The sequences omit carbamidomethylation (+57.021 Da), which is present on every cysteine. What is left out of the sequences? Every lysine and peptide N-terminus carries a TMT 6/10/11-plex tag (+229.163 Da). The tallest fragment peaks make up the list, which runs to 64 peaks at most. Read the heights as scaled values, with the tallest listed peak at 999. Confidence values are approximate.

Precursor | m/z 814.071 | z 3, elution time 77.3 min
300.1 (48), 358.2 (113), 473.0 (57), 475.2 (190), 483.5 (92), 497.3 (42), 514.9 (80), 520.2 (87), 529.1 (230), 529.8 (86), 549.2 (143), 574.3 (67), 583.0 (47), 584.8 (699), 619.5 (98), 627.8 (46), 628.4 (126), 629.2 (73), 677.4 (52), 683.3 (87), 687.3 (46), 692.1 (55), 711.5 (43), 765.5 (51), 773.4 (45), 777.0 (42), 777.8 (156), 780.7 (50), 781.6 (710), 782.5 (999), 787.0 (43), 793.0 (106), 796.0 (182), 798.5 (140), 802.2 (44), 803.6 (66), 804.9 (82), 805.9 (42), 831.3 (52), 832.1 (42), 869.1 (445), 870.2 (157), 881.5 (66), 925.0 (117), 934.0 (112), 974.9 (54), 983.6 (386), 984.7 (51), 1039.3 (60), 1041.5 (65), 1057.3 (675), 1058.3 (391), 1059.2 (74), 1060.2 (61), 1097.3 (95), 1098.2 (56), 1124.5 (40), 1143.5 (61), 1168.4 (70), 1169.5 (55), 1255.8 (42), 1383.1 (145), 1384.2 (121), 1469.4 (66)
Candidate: QPPTSEPMASQPEGSLVDGQR
How sure: very strong, 99%
PTMs: only the fixed ones | Molecular formula: C99[13C]4H167N28[15N]O37S | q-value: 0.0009 | Source protein: Spectrin beta chain (Sptbn2, Q68FG2)
Peaks accounted for:
b1 358.2
y4 475.2
y10-H2O++ 520.2
y10++ 529.1
b8++ 549.2
y5 574.3
b10-H2O++ 619.5
b10++ 628.4
b11-H2O++ 683.3
y6 687.3
y15-NH3++ or y15-H2O++ 777.8
y8 831.3
b6 869.1
b6 iso1 870.2
b16-H2O++ 925.0
b16++ 934.0
b17++ 983.6
y10 1057.3
y10 iso1 1058.3
b8 1097.3
b8 iso1 1098.2
b20-H2O++ 1124.5

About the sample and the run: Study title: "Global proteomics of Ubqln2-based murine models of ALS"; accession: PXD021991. Organisms in this study: Homo sapiens and Mus musculus. Urea lysis, reduction/alkylation, methanol-chloroform precipitation, LysC/trypsin digestion, TMT10-plex labelling, basic-pH reversed-phase fractionation (12 fractions), nanoLC C18 with SPS-MS3 on an Orbitrap Fusion. Recorded for this sample: material: hippocampus; tmt channels: Ubqln2 knockout and wild type littermates mixed; method: TMT10-plex SPS-MS3, Orbitrap Fusion; fraction: 6. Enzyme: trypsin. Fragmentation: CID. Fragment tolerance: 0.5 m/z.